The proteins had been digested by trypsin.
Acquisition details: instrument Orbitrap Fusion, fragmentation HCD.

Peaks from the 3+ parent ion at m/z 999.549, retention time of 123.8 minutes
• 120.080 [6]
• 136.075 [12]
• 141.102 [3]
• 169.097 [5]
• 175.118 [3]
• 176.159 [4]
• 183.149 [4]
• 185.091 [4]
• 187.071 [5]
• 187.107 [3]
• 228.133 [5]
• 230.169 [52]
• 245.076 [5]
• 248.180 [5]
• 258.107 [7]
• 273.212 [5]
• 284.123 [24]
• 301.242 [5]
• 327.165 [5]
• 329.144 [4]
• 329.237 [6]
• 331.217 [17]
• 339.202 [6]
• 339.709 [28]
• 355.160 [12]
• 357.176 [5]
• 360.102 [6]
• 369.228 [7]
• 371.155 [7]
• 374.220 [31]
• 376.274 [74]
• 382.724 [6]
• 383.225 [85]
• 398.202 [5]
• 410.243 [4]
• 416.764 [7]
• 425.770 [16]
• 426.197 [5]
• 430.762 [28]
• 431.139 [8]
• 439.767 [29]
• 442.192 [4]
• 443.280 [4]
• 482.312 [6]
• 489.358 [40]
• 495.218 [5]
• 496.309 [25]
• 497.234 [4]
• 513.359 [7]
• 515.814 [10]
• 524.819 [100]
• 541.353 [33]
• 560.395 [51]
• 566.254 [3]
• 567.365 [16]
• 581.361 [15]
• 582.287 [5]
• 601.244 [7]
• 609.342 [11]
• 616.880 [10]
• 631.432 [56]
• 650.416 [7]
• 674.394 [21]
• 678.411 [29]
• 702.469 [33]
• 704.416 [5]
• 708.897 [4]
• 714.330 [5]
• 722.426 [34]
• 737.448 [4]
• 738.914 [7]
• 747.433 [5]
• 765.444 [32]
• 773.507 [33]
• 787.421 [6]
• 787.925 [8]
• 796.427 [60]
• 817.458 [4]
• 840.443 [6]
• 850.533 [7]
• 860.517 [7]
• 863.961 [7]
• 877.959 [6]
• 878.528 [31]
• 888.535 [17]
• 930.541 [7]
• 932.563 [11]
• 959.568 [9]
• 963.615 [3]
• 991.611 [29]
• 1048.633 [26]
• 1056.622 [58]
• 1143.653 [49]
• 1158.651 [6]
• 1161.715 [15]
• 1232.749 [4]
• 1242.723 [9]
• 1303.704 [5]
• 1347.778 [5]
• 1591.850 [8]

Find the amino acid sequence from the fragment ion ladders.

The precursor, m/z 999.549 with charge state 3+, has neutral mass 2995.625 Da.

From the C-terminus, the y series, with water plus one proton (19.018) as its origin:
y1 376.274: +357.256 = K(+229.16)
y2 489.358: +113.084 = L/I
y3 560.395: +71.037 = A
y4 631.432: +71.037 = A
y5 702.469: +71.037 = A
y6 773.507: +71.038 = A
y7 888.535: +115.028 = D
y8 959.568: +71.033 = A
y9 1056.622: +97.054 = P
y10 1143.653: +87.031 = S
y11 1242.723: +99.070 = V
Between the last y ion and the whole peptide (MH+): 1753.91 = a stretch that the mass alone does not identify

b ions: N-terminus first, starting mass one proton (1.007):
b1 331.217: +330.210 = T with the terminal +229.16
b3 541.353: +210.136 = a gap that could be L/I + P
b4 678.411: +137.058 = H
b5 765.444: +87.033 = S
b6 878.528: +113.084 = L/I
b7 991.611: +113.083 = L/I
b8 1048.633: +57.022 = G
b9 1161.715: +113.082 = L/I
b10 1232.749: +71.034 = A
b11 1347.778: +115.029 = D
b13 1591.850: +244.072 = a gap that could be D + E, or M(+15.99) + P

Joining the ladders at b 1591.850 and y 1242.723: 163.07 = Y

Putting the steps together: (+229.16)-T(210.136 Da)HSLLGLAD(244.072 Da)YVSPADAAAALK(+229.16). This is not a full sequence. Mass does not tell L from I, so L stands for either.

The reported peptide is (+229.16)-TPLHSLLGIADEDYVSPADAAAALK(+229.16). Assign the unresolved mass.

PL accounts for the 210.136 gap (calc. 210.137).
ED accounts for the 244.072 gap (calc. 244.070).
Whole peptide: calculated 2995.627 Da, measured 2995.625.

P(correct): 0.99
Annotation:
376.274: y1
489.358: y2
560.395: y3
631.432: y4
702.469: y5
773.507: y6
888.535: y7
959.568: y8
1056.622: y9
1143.653: y10
1242.723: y11
331.217: b1
541.353: b3
678.411: b4
339.709: b4 2+
765.444: b5
383.225: b5 2+
878.528: b6
439.767: b6 2+
991.611: b7
496.309: b7 2+
1048.633: b8
524.819: b8 2+
1161.715: b9
581.361: b9 2+
1232.749: b10
616.880: b10 2+
1347.778: b11
674.394: b11 2+
738.914: b12 2+
1591.850: b13
796.427: b13 2+
877.959: b14 2+
747.433: b5-H2O
374.220: b5-H2O 2+
860.517: b6-H2O
430.762: b6-H2O 2+
515.814: b8-H2O 2+
787.421: b13-H2O 2+
513.359: a3
650.416: a4
737.448: a5
850.533: a6
963.615: a7
141.102: int(PA-CO)
169.097: int(PA)
185.091: int(SP)
187.071: int(AD)
187.107: int(VS)
245.076: int(DE)
258.107: int(ADA)
284.123: int(PAD)
329.144: int(ADAA)
355.160: int(PADA)
357.176: int(GIAD)
360.102: int(DED)
371.155: int(SPAD)
426.197: int(PADAA)
431.139: int(ADED)
497.234: int(PADAAA)
136.075: immonium Y
230.169: cleaved tag
787.925: b13-H2O 2+ M+1